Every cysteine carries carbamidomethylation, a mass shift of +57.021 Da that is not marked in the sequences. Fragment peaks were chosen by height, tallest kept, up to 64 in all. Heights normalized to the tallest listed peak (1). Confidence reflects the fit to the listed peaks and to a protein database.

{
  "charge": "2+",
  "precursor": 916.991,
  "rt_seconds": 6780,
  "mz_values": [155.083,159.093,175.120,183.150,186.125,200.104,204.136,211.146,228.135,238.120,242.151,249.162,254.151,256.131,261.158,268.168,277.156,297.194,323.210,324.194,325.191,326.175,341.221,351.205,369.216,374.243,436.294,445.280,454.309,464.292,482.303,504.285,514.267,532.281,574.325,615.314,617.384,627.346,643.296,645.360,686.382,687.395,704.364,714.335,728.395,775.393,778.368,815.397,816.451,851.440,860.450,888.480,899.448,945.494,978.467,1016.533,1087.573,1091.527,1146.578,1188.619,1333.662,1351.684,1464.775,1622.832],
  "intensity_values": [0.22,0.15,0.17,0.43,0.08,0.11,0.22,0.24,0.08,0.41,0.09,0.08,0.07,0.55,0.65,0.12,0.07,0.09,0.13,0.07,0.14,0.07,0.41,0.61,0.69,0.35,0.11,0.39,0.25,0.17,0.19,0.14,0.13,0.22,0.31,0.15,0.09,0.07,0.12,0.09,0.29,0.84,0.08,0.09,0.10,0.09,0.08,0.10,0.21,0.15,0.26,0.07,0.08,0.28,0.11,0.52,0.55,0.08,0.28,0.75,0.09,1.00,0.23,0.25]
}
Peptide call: LPGTIYTAAEEIEALGGK
Conf.: 0.99
Lower-ranked matches: -
Mods: none
Chemical formula: C82H133N19O28
Monoisotopic mass: 1831.9567 Da
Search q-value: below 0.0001
Protein: Hydroxysteroid dehydrogenase-like protein 2 (732974, A0A8R2GCJ9)
Taxon: Bombyx mori
Observed mass: 1831.967 Da
Order not shown by the fragments: G17-K18
Peaks accounted for: 155.083 = int(PG), 183.150 = a2+, 186.125 = y2-H2O+, 204.136 = y2+, 211.146 = b2+, 228.135 = int(LGG), 238.120 = int(PGT-H2O), 242.151 = int(ALG), 249.162 = int(IY-CO), 256.131 = int(PGT), 261.158 = y3+, 268.168 = b3+, 277.156 = int(IY), 341.221 = a4+, 351.205 = b4-H2O+, 369.216 = b4+, 374.243 = y4+, 445.280 = y5+, 454.309 = a5+, 464.292 = b5-H2O+, 482.303 = b5+, 532.281 = int(PGTIY), 574.325 = y6+, 645.360 = b6+, 816.451 = y8+, 851.440 = y17-H2O++, 860.450 = y17++, 945.494 = y9+, 1016.533 = y10+, 1087.573 = y11+, 1146.578 = b11+, 1188.619 = y12+, 1333.662 = y13-H2O+, 1351.684 = y13+, 1464.775 = y14+, 1622.832 = y16+

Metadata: Source species: Bombyx mori. Sample details: material: whole animal; time: egg, freshly laid (white); stage: egg. Proteolysis was carried out with trypsin. Instrument and fragmentation method: Orbitrap Exploris 480, HCD.